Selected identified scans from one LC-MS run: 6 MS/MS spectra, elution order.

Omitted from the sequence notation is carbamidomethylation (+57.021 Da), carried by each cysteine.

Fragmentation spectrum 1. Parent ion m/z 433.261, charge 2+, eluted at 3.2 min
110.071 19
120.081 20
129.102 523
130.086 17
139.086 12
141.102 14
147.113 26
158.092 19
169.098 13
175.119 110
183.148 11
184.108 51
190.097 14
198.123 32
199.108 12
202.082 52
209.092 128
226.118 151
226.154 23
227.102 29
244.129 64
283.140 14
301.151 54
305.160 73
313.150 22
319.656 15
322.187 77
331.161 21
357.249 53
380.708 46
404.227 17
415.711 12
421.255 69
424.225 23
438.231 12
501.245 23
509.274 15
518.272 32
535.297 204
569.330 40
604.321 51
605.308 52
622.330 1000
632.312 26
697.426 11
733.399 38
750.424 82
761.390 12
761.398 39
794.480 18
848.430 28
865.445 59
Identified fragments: [(147.11, "y1 +K"), (357.25, "y3 +PL"), (569.33, "y5 +PD"), (697.43, "y6 +K"), (794.48, "y7 +P"), (169.10, "b2 +AP"), (509.27, "b5 +KPD"), (129.10, "y1-H2O"), (130.09, "y1-NH3"), (141.10, "a2")]
Putative peptide: APKPDPLK (prob. 0.90)
Monoisotopic mass: 864.5069 Da | Explained intensity: 20%

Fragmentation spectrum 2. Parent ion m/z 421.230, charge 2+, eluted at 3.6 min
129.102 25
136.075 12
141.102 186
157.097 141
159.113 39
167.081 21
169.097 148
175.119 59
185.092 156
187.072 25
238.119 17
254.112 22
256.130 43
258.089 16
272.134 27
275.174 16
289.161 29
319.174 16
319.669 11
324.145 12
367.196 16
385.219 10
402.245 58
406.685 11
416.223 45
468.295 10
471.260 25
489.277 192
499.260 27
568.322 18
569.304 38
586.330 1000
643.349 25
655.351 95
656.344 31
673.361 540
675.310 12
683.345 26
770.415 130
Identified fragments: [(175.12, "y1 +R"), (289.16, "y2 +N"), (402.25, "y3 +I"), (489.28, "y4 +S"), (586.33, "y5 +P"), (673.36, "y6 +S"), (770.42, "y7 +P"), (169.10, "b2 +AP"), (256.13, "b3 +S"), (272.13, "y2-NH3"), (385.22, "y3-NH3"), (568.32, "y5-H2O"), (569.30, "y5-NH3"), (655.35, "y6-H2O"), (238.12, "b3-H2O"), (141.10, "a2"), (157.10, "internal PS-CO"), (167.08, "internal PS-H2O"), (185.09, "internal PS")]
Putative peptide: APSPSINR (prob. 0.99)
Monoisotopic mass: 840.4454 Da | Explained intensity: 87%

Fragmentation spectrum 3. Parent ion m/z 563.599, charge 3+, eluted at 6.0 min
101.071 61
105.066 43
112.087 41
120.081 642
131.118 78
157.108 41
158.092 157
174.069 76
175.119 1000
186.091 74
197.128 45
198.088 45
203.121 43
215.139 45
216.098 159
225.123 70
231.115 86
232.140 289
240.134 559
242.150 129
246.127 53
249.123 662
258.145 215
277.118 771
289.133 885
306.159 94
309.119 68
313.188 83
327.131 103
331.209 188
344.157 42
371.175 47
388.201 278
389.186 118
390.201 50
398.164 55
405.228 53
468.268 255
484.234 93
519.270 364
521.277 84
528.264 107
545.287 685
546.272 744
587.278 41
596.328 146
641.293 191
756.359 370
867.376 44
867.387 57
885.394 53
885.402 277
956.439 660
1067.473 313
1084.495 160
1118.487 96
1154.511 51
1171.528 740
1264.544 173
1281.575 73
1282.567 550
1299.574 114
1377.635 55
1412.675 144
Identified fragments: [(175.12, "y1 +R"), (232.14, "y2 +G"), (331.21, "y3 +V"), (468.27, "y4 +H"), (596.33, "y5 +Q"), (756.36, "y6 +C"), (885.40, "y7 +E"), (956.44, "y8 +A"), (1084.50, "y9 +Q"), (1171.53, "y10 +S"), (1412.68, "y12 +IQ"), (277.12, "b2 +FE"), (390.20, "b3 +I"), (157.11, "y1-H2O"), (158.09, "y1-NH3"), (867.39, "y7-H2O"), (1067.47, "y9-NH3"), (1154.51, "y10-NH3"), (1281.58, "y11-H2O"), (1282.57, "y11-NH3"), (641.29, "y11-H2O²⁺"), (587.28, "b5-H2O"), (249.12, "a2"), (198.09, "internal QS-H2O"), (216.10, "internal QS"), (242.15, "internal IQ"), (344.16, "internal QSQ"), (101.07, "immonium Q"), (112.09, "immonium R-NH3"), (120.08, "immonium F")]
Putative peptide: FEIQSQAECQHVGR (prob. 0.99)
Monoisotopic mass: 1687.7737 Da | Explained intensity: 59%

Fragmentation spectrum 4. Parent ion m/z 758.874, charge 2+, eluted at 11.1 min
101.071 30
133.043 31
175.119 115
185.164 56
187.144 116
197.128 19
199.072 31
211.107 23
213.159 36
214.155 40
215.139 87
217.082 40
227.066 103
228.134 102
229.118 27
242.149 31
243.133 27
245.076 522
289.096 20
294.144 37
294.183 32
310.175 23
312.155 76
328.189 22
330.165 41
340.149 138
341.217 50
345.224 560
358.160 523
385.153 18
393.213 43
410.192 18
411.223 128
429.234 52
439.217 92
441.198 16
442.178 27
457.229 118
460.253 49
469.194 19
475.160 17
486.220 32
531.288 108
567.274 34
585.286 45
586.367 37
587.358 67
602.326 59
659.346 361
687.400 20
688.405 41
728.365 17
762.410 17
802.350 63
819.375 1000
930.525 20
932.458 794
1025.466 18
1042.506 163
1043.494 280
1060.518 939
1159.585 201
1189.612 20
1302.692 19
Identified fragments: [(175.12, "y1 +R"), (345.22, "y3 +GI"), (460.25, "y4 +D"), (531.29, "y5 +A"), (602.33, "y6 +A"), (659.35, "y7 +G"), (819.38, "y8 +C"), (410.19, "y8²⁺"), (932.46, "y9 +I"), (1060.52, "y10 +Q"), (1159.59, "y11 +V"), (245.08, "b2 +ED"), (358.16, "b3 +L"), (457.23, "b4 +V"), (585.29, "b5 +Q"), (802.35, "y8-NH3"), (1042.51, "y10-H2O"), (1043.49, "y10-NH3"), (227.07, "b2-H2O"), (340.15, "b3-H2O"), (439.22, "b4-H2O"), (567.27, "b5-H2O"), (217.08, "a2"), (330.17, "a3"), (429.23, "a4"), (185.16, "internal LV-CO"), (213.16, "internal LV"), (214.16, "internal QI-CO"), (228.13, "internal VQ"), (229.12, "internal DL"), (242.15, "internal QI"), (289.10, "internal CGA"), (341.22, "internal LVQ"), (101.07, "immonium Q"), (133.04, "immonium C(cam)")]
Putative peptide: EDLVQICGAADGIR (prob. 0.99)
Monoisotopic mass: 1515.7351 Da | Explained intensity: 87%

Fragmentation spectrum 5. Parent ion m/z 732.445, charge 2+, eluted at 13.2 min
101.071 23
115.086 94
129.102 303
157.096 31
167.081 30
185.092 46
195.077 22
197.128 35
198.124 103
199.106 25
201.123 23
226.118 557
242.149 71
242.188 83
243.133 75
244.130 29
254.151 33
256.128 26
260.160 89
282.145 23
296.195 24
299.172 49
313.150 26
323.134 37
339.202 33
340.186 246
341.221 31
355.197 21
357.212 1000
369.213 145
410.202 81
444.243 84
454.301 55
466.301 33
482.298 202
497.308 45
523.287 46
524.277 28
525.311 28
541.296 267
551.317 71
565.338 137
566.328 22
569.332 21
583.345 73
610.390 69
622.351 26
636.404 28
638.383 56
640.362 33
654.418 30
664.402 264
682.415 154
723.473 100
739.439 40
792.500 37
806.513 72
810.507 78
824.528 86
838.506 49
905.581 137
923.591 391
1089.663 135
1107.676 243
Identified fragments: [(260.16, "y2 +QI"), (357.21, "y3 +P"), (444.24, "y4 +S"), (541.30, "y5 +P"), (640.36, "y6 +V"), (242.19, "b2 +IK"), (497.31, "b5 +PTG"), (610.39, "b6 +L"), (723.47, "b7 +L"), (824.53, "b8 +T"), (923.59, "b9 +V"), (1107.68, "b11 +PS"), (242.15, "y2-H2O"), (243.13, "y2-NH3"), (339.20, "y3-H2O"), (340.19, "y3-NH3"), (523.29, "y5-H2O"), (524.28, "y5-NH3"), (622.35, "y6-H2O"), (806.51, "b8-H2O"), (905.58, "b9-H2O"), (1089.66, "b11-H2O"), (157.10, "internal PS-CO"), (167.08, "internal PS-H2O"), (185.09, "internal PS"), (197.13, "internal VP"), (198.12, "internal PQ-CO"), (199.11, "internal PT"), (201.12, "internal TV"), (226.12, "internal PQ"), (256.13, "internal PTG"), (282.15, "internal PSP"), (313.15, "internal SPQ"), (369.21, "internal PTGL"), (410.20, "internal PSPQ"), (482.30, "internal PTGLL"), (583.35, "internal PTGLLT"), (101.07, "immonium Q")]
Putative peptide: IKPTGLLTVPSPQI (prob. 0.99)
Monoisotopic mass: 1462.8759 Da | Explained intensity: 73%

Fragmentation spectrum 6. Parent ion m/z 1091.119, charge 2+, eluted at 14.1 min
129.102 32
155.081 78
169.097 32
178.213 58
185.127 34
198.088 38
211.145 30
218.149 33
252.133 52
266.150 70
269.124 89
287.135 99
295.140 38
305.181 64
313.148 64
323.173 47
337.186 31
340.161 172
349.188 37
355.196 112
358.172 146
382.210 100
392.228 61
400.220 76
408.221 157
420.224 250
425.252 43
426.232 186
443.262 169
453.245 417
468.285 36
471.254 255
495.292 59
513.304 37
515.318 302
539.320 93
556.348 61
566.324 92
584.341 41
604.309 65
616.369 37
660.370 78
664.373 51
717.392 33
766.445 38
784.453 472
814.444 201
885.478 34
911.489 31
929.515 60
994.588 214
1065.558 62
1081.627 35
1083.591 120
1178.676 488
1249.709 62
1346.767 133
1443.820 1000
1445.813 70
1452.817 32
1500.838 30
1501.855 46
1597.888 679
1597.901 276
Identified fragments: [(218.15, "y2 +AK"), (305.18, "y3 +S"), (515.32, "y5 +PL"), (616.37, "y6 +T"), (784.45, "y8 +PA"), (994.59, "y10 +PL"), (1081.63, "y11 +S"), (1178.68, "y12 +P"), (1249.71, "y13 +A"), (1346.77, "y14 +P"), (1443.82, "y15 +P"), (1500.84, "y16 +G"), (1597.90, "y17 +P"), (287.14, "b4"), (358.17, "b5 +A"), (471.25, "b6 +L"), (584.34, "b7 +L"), (129.10, "y1-H2O"), (766.45, "y8-H2O"), (269.12, "b4-H2O"), (340.16, "b5-H2O"), (453.25, "b6-H2O"), (566.32, "b7-H2O"), (443.26, "a6"), (556.35, "a7"), (155.08, "internal PG"), (169.10, "internal PA"), (185.13, "internal AL"), (211.15, "internal LP"), (252.13, "internal PGP"), (266.15, "internal PPA"), (323.17, "internal GPPA"), (349.19, "internal PGPP"), (420.22, "internal PGPPA")]
Putative peptide: AGGTALLPGPPAPSPLPATPLSAK (prob. 0.99)
Monoisotopic mass: 2180.2205 Da | Explained intensity: 66%

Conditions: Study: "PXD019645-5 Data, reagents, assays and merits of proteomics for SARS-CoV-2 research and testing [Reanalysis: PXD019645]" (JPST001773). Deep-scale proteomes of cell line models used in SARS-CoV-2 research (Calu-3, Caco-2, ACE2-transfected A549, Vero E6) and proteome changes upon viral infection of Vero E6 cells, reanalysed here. The protein sample was treated with trypsin for digestion. The instrument in this experiment was Orbitrap Fusion Lumos.